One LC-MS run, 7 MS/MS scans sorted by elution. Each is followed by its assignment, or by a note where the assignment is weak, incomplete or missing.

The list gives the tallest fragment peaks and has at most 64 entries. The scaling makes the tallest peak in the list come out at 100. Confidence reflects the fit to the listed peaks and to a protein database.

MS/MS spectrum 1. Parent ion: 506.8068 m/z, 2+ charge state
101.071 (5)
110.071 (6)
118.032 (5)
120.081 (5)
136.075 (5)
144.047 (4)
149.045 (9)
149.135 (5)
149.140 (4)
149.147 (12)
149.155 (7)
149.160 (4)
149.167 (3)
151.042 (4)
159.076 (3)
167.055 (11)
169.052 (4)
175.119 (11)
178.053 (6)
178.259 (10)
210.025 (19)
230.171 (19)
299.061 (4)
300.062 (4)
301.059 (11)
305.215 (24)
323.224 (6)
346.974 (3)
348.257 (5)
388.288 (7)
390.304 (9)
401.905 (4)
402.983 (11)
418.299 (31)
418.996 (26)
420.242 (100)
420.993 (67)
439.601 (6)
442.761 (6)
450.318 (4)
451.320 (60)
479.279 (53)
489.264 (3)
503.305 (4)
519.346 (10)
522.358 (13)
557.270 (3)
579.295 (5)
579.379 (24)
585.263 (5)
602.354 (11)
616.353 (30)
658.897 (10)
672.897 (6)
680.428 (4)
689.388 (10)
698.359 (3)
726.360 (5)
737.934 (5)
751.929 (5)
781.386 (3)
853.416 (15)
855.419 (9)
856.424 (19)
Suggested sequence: none found

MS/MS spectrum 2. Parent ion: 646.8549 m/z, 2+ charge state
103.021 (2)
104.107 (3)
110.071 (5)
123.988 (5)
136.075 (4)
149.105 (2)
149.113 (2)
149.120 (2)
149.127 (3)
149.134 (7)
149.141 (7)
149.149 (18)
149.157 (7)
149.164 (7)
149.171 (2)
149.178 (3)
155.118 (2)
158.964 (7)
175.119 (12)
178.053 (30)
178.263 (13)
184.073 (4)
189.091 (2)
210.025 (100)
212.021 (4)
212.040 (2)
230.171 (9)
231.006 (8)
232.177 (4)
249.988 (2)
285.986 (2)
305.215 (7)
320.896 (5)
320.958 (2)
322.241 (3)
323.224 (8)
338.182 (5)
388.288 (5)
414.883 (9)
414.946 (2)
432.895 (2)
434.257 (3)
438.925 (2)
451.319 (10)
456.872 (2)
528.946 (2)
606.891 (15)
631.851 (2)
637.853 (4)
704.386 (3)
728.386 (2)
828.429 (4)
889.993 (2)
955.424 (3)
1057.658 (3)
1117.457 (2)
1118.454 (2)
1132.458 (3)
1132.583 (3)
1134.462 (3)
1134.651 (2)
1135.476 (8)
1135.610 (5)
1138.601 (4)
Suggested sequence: not identified

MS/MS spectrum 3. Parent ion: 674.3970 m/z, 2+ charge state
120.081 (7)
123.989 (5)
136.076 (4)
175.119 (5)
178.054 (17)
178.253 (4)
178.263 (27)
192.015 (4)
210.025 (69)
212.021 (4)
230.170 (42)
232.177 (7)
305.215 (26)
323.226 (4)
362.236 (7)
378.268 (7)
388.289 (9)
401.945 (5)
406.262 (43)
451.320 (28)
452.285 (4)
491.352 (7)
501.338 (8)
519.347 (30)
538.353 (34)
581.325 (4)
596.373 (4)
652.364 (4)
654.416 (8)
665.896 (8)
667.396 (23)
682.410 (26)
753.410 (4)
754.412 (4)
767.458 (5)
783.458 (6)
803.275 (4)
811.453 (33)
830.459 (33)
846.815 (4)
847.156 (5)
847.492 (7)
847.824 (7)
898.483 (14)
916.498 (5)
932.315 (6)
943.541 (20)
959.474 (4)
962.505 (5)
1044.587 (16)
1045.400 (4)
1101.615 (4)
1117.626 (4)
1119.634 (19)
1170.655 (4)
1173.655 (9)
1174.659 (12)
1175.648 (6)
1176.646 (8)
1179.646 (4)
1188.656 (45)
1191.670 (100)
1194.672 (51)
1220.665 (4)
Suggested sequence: (+304.21)-FEATSGK(+304.21) (prob. 0.60); alternatively something unlisted (prob. 0.40)
Assigned peaks: imm(F) (120.081), tag ion (305.215), y1 (451.320), b1 (452.285), b2 (581.325), b3 (652.364), b4 (753.410), y5 (767.458)

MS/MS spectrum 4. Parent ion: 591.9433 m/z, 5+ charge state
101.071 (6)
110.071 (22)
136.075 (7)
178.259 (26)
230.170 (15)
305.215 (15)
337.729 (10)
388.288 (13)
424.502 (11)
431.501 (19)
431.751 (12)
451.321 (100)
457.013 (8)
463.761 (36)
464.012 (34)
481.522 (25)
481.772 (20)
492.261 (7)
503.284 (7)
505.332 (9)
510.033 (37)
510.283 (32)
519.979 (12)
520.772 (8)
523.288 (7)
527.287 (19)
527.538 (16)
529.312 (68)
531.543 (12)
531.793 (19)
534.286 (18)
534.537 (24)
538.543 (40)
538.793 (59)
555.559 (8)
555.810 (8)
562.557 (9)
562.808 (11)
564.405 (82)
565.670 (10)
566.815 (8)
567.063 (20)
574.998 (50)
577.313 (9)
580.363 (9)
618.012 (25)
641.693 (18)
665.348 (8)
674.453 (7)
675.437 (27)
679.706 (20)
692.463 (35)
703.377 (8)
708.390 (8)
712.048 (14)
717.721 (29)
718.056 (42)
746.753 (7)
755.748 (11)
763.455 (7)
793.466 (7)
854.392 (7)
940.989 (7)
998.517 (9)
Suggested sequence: (+304.21)-RTYEEGLK(+304.21)HEANNLQLK(+304.21) (prob. 0.98)
Molecular formula: C112[13C]21H218N30[15N]6O38
Calculated mass: 2954.6759 Da
Bond coverage: 12 of 16
Taxon: Mus musculus
Assigned peaks: imm(Q) (101.071), imm(H) (110.071), imm(Y) (136.075), tag ion (305.215), y1 (451.321), b5^2+ (492.261), b6^2+ (520.772), b8^3+ (529.312), y2 (564.405), b9^3+ (574.998), b7^2+ (577.313), b10^3+ (618.012), b11^3+ (641.693), y3-H2O (674.453), y3-NH3 (675.437), b12^3+ (679.706), y3 (692.463), b13^3+ (717.721), b13^3+ isotope (718.056), b8^2+ (793.466)

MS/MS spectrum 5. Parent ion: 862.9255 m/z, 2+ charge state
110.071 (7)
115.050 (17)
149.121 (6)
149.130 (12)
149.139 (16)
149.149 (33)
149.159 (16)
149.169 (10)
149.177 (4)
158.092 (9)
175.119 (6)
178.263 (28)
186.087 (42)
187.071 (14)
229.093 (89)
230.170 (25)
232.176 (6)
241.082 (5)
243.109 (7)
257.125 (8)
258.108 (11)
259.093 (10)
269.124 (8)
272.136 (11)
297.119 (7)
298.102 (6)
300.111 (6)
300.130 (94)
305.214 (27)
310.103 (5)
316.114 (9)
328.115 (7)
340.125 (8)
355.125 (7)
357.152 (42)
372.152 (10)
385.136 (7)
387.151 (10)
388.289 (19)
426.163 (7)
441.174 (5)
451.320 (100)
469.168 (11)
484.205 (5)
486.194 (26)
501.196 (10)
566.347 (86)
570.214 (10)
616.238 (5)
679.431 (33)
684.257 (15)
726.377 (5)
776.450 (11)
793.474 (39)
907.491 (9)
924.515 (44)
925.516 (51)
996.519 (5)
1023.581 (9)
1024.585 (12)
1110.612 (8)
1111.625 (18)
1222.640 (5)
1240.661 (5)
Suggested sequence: no peptide assigned

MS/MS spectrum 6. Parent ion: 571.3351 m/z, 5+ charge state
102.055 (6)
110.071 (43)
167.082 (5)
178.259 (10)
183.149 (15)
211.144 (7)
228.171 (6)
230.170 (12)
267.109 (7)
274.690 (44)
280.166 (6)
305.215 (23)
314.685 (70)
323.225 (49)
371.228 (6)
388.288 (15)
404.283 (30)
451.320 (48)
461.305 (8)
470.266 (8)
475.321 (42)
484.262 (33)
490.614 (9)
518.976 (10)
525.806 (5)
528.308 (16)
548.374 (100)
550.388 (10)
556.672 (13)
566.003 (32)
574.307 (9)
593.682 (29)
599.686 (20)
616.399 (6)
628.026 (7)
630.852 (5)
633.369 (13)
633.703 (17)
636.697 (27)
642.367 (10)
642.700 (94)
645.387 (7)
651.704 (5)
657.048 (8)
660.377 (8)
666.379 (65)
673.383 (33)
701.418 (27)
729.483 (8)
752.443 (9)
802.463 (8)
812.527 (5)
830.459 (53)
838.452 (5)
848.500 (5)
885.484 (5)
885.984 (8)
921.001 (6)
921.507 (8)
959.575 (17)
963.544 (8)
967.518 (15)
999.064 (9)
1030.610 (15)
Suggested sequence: no reliable match

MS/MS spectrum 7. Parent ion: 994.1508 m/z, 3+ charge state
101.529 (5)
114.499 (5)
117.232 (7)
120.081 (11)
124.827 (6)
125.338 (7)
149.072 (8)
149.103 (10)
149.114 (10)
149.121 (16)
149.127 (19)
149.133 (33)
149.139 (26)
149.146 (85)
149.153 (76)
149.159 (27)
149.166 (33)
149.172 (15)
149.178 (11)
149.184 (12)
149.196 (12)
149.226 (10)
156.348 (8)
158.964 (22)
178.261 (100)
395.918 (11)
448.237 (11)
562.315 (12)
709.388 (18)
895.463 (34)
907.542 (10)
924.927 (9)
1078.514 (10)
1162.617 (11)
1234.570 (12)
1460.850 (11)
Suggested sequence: unknown

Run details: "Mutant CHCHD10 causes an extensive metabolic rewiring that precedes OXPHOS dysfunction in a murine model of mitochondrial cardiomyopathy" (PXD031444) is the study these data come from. The sample under study is from Mus musculus. The sample: material: heart. Digestion of the proteins employed trypsin. Mass spectrometer: Orbitrap Fusion Lumos. Fragmentation method: HCD.